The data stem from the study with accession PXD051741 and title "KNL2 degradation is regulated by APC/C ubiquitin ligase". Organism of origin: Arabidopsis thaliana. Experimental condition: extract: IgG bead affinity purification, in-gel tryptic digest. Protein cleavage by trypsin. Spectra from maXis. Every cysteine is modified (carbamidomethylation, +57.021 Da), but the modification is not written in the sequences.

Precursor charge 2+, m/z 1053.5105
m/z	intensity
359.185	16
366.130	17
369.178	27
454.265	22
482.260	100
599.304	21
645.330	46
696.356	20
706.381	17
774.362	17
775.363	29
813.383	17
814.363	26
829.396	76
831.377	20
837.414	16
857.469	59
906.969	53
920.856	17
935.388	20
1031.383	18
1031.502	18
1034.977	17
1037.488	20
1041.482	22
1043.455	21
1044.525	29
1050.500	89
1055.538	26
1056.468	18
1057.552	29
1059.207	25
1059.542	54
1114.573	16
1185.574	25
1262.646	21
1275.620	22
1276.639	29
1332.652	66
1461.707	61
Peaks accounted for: 1275.620 (y11), 1332.652 (y12), 1461.707 (y13), 369.178 (b3), 482.260 (b4), 645.330 (b5), 774.362 (b6), 831.377 (b7), 813.383 (b7-H2O), 814.363 (b7-NH3), 454.265 (a4), 1044.525 (prec-H2O 2+)
What it could be:
* (+26)-VENLYEGPLDDQYANAIR 0.35
* another sequence or form 0.65
Precursor neutral mass: 2105.006 Da